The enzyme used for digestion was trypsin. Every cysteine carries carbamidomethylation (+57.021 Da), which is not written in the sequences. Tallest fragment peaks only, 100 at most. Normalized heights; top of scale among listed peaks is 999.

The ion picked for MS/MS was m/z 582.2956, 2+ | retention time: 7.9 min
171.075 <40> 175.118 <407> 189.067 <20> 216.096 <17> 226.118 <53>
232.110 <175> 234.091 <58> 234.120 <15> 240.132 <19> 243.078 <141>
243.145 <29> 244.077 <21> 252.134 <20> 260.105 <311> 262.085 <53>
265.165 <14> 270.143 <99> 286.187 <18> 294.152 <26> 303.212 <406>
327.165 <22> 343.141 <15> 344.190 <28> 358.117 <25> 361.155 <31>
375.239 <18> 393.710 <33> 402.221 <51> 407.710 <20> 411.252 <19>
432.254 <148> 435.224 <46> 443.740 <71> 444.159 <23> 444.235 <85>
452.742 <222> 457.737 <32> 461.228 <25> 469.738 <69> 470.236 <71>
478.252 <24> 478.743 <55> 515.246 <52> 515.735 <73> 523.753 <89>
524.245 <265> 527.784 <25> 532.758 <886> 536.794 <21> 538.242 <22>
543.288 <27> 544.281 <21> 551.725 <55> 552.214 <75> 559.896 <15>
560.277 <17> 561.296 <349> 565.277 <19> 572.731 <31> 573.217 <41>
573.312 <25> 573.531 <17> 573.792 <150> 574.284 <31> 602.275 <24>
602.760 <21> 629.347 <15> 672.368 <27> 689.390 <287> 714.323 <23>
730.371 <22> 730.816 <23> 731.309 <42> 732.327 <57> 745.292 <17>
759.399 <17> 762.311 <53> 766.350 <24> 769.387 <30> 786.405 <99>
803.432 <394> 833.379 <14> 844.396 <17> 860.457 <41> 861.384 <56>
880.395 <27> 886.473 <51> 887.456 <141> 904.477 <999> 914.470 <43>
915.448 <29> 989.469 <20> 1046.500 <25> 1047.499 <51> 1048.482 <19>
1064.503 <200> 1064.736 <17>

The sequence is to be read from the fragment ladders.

The neutral mass of the precursor (m/z 582.2956, 2+) is 1162.577 Da.

y ladder from the C-terminus, baseline water + proton = 19.018:
y1 175.118: +156.100 = R
y2 303.212: +128.094 = K
y3 432.254: +129.042 = E
y4 561.296: +129.042 = E
y5 689.390: +128.094 = K
y6 803.432: +114.042 = N
y7 904.477: +101.045 = T
y8 1064.503: +160.026 = C(+57.02)
Step from the last y ion to MH+: 99.08 = V

The b series is read from the N-terminus and starts from a proton (1.007):
b2 260.105: +259.098 = a gap, perhaps C(+57.02) + V, or M + Q
b3 361.155: +101.050 = T
b? 732.327: +371.172 = an unresolved gap
b? 989.469: +257.142 = a gap, perhaps E + K, or R + T
Step from the last b ion to MH+ less water: 156.10 = R

The peptide comes out as VCTNKEEKR, calculated mass 1162.576 Da.

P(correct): 99%
Fragment assignments: [(175.118, "y1"), (303.212, "y2"), (432.254, "y3"), (561.296, "y4"), (689.390, "y5"), (803.432, "y6"), (402.221, "y6++"), (904.477, "y7"), (452.742, "y7++"), (1064.503, "y8"), (532.758, "y8++"), (260.105, "b2"), (361.155, "b3"), (732.327, "b6"), (989.469, "b8"), (286.187, "y2-NH3"), (543.288, "y4-H2O"), (672.368, "y5-NH3"), (786.405, "y6-NH3"), (393.710, "y6-NH3++"), (886.473, "y7-H2O"), (887.456, "y7-NH3"), (443.740, "y7-H2O++"), (444.235, "y7-NH3++"), (1046.500, "y8-H2O"), (523.753, "y8-H2O++"), (524.245, "y8-NH3++"), (343.141, "b3-H2O"), (714.323, "b6-H2O"), (232.110, "a2"), (216.096, "int TN"), (234.091, "int CT-CO"), (243.145, "int NK"), (262.085, "int CT"), (344.190, "int TNK")]